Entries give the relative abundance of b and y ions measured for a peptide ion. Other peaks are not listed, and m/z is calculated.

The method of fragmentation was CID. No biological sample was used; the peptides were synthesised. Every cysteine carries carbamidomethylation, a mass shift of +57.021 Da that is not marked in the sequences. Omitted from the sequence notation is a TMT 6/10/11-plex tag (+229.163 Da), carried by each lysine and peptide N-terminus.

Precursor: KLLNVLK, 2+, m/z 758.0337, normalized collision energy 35
	376.28: 84 (y1)
	464.32: 25 (b4²⁺)
	489.36: 62 (y2)
	513.86: 25 (b5²⁺)
	570.40: 24 (b6²⁺)
	587.43: 90 (b1)
	588.43: 45 (y3)
	700.51: 44 (b2)
	702.47: 55 (y4)
	813.60: 41 (b3)
	815.56: 44 (y5)
	927.64: 52 (b4)
	928.64: 100 (y6)
	1026.71: 64 (b5)
	1139.79: 74 (b6)

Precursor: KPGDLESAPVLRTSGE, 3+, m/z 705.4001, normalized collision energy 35
	294.22: 6 (b1²⁺)
	371.25: 2 (b3²⁺)
	381.21: 2 (y7²⁺)
	393.16: 5 (y4)
	428.77: 100 (b4²⁺)
	485.31: 7 (b5²⁺)
	549.26: 3 (y5)
	549.83: 27 (b6²⁺)
	573.29: 2 (y11²⁺)
	587.43: 11 (b1)
	593.35: 25 (b7²⁺)
	628.87: 22 (b8²⁺)
	629.84: 16 (y12²⁺)
	662.35: 17 (y6)
	677.39: 8 (b9²⁺)
	684.48: 7 (b2)
	687.35: 5 (y13²⁺)
	726.93: 9 (b10²⁺)
	761.42: 3 (y7)
	764.39: 5 (y15²⁺)
	783.47: 4 (b11²⁺)
	856.53: 3 (b4)
	858.47: 37 (y8)
	861.52: 1 (b12²⁺)
	912.04: 1 (b13²⁺)
	929.51: 6 (y9)
	955.56: 1 (b14²⁺)
	969.61: 4 (b5)
	1016.54: 13 (y10)
	1098.66: 1 (b6)
	1145.58: 4 (y11)
	1256.73: 3 (b8)
	1258.66: 19 (y12)
	1527.76: 5 (y15)

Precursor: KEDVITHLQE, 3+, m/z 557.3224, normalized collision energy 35
	276.12: 6 (y2)
	358.74: 3 (b2²⁺)
	389.20: 3 (y3)
	416.25: 19 (b3²⁺)
	465.79: 30 (b4²⁺)
	522.33: 10 (b5²⁺)
	526.26: 1 (y4)
	542.27: 6 (y9²⁺)
	572.85: 26 (b6²⁺)
	627.31: 20 (y5)
	641.38: 100 (b7²⁺)
	697.92: 60 (b8²⁺)
	831.50: 1 (b3)
	839.46: 3 (y7)
	1043.65: 1 (b5)
	1144.70: 3 (b6)

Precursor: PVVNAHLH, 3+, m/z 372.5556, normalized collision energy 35
	156.08: 9 (y1)
	203.61: 9 (y3²⁺)
	239.13: 9 (y4²⁺)
	269.16: 9 (y2)
	296.15: 31 (y5²⁺)
	327.22: 2 (b1)
	345.69: 10 (y6²⁺)
	406.22: 20 (y3)
	424.25: 15 (b6²⁺)
	426.29: 100 (b2)
	477.26: 24 (y4)
	480.80: 14 (b7²⁺)
	525.36: 34 (b3)
	591.30: 43 (y5)
	639.40: 12 (b4)
	690.37: 2 (y6)
	710.44: 4 (b5)

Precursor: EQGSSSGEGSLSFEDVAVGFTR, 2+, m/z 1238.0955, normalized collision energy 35
	359.21: 4 (b1)
	480.26: 12 (y4)
	487.27: 10 (b2)
	544.29: 6 (b3)
	579.32: 7 (y5)
	631.32: 10 (b4)
	650.36: 15 (y6)
	718.36: 10 (b5)
	749.43: 100 (y7)
	805.39: 10 (b6)
	862.41: 9 (b7)
	864.46: 25 (y8)
	879.42: 1 (y17²⁺)
	991.45: 42 (b8)
	993.50: 11 (y9)
	994.96: 4 (y20²⁺)
	1048.47: 11 (b9)
	1135.51: 17 (b10)
	1140.57: 13 (y10)
	1227.60: 6 (y11)
	1248.59: 14 (b11)
	1335.62: 11 (b12)
	1340.68: 11 (y12)
	1427.72: 9 (y13)
	1482.69: 5 (b13)
	1484.74: 45 (y14)
	1611.73: 16 (b14)
	1613.78: 6 (y15)
	1670.80: 14 (y16)
	1726.76: 67 (b15)
	1757.83: 10 (y17)
	1825.83: 11 (b16)
	1844.87: 8 (y18)
	1896.87: 10 (b17)
	1931.90: 5 (y19)
	1988.92: 10 (y20)
	1995.93: 10 (b18)

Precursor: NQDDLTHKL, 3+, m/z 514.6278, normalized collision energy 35
	313.71: 95 (y3²⁺)
	344.21: 5 (b1)
	364.24: 34 (y4²⁺)
	420.78: 61 (y5²⁺)
	472.27: 11 (b2)
	478.29: 74 (y6²⁺)
	489.36: 87 (y2)
	527.26: 18 (b7²⁺)
	587.30: 55 (b3)
	626.42: 53 (y3)
	702.33: 100 (b4)
	727.47: 16 (y4)
	815.41: 32 (b5)
	916.46: 39 (b6)

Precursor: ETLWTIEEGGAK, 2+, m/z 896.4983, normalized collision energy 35
	359.21: 29 (b1)
	376.28: 77 (y1)
	447.31: 9 (y2)
	460.26: 37 (b2)
	504.33: 14 (y3)
	517.29: 1 (y8²⁺)
	561.36: 74 (y4)
	573.34: 64 (b3)
	690.40: 52 (y5)
	759.42: 62 (b4)
	819.44: 92 (y6)
	860.47: 50 (b5)
	932.53: 53 (y7)
	973.56: 29 (b6)
	1033.57: 100 (y8)
	1102.60: 49 (b7)
	1219.65: 83 (y9)
	1231.64: 44 (b8)
	1288.66: 10 (b9)
	1332.74: 22 (y10)
	1345.68: 9 (b10)
	1416.72: 17 (b11)
	1433.78: 26 (y11)

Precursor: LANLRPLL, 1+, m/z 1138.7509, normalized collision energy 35
	342.24: 1 (y3)
	343.25: 8 (b1)
	414.29: 18 (b2)
	498.34: 5 (y4)
	528.33: 56 (b3)
	611.42: 8 (y5)
	641.42: 51 (b4)
	725.47: 5 (y6)
	796.50: 9 (y7)
	797.52: 100 (b5)
	894.57: 5 (b6)
	1007.66: 42 (b7)

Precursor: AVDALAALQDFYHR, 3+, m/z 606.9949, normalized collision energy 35
	175.12: 5 (y1)
	301.21: 5 (b1)
	312.18: 33 (y2)
	369.17: 6 (y5²⁺)
	400.28: 4 (b2)
	433.20: 16 (y6²⁺)
	475.24: 35 (y3)
	489.74: 49 (y7²⁺)
	515.30: 19 (b3)
	525.26: 28 (y8²⁺)
	560.78: 30 (y9²⁺)
	586.34: 94 (b4)
	617.32: 10 (y10²⁺)
	622.31: 37 (y4)
	652.84: 11 (y11²⁺)
	699.42: 77 (b5)
	710.35: 4 (y12²⁺)
	737.34: 77 (y5)
	759.89: 8 (y13²⁺)
	770.46: 54 (b6)
	822.93: 56 (b13²⁺)
	841.50: 100 (b7)
	865.40: 91 (y6)
	954.58: 23 (b8)
	978.48: 24 (y7)
	1049.52: 13 (y8)
	1082.64: 3 (b9)
	1120.55: 8 (y9)
	1197.67: 4 (b10)
	1507.80: 3 (b12)

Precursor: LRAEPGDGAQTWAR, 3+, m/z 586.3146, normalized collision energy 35
	175.12: 1 (y1)
	250.18: 5 (b2²⁺)
	285.70: 2 (b3²⁺)
	343.25: 1 (b1)
	350.22: 35 (b4²⁺)
	398.75: 2 (b5²⁺)
	427.26: 2 (b6²⁺)
	432.24: 2 (y3)
	484.77: 100 (b7²⁺)
	513.28: 4 (b8²⁺)
	529.75: 6 (y10²⁺)
	533.28: 5 (y4)
	548.80: 4 (b9²⁺)
	570.39: 1 (b3)
	612.83: 5 (b10²⁺)
	661.34: 4 (y5)
	699.44: 2 (b4)
	732.38: 2 (y6)
	756.39: 2 (b12²⁺)
	789.40: 35 (y7)
	791.91: 8 (b13²⁺)
	904.43: 2 (y8)
	961.45: 1 (y9)
	968.54: 1 (b7)
	1058.50: 11 (y10)

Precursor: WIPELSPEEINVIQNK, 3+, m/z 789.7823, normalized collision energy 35
	366.23: 3 (y4²⁺)
	376.28: 62 (y1)
	416.25: 6 (b1)
	472.79: 9 (y6²⁺)
	490.32: 82 (y2)
	529.33: 44 (b2)
	593.85: 9 (y8²⁺)
	618.38: 97 (y3)
	658.37: 6 (y9²⁺)
	706.90: 35 (y10²⁺)
	731.46: 100 (y4)
	750.42: 18 (y11²⁺)
	755.43: 12 (b4)
	830.53: 15 (y5)
	868.51: 35 (b5)
	920.01: 3 (y14²⁺)
	944.57: 32 (y6)
	955.55: 68 (b6)
	1057.66: 3 (y7)
	1181.64: 6 (b8)
	1310.68: 9 (b9)
	1423.77: 18 (b10)
	1636.88: 3 (b12)

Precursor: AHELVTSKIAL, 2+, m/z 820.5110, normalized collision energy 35
	301.21: 10 (b1)
	438.27: 13 (b2)
	567.31: 25 (b3)
	662.90: 53 (b8²⁺)
	670.41: 6 (y10²⁺)
	673.48: 8 (y4)
	680.39: 24 (b4)
	719.45: 98 (b9²⁺)
	754.96: 100 (b10²⁺)
	760.51: 13 (y5)
	779.46: 28 (b5)
	861.56: 31 (y6)
	880.51: 5 (b6)
	960.63: 21 (y7)
	967.54: 2 (b7)
	1073.71: 28 (y8)
	1202.76: 14 (y9)
	1339.81: 15 (y10)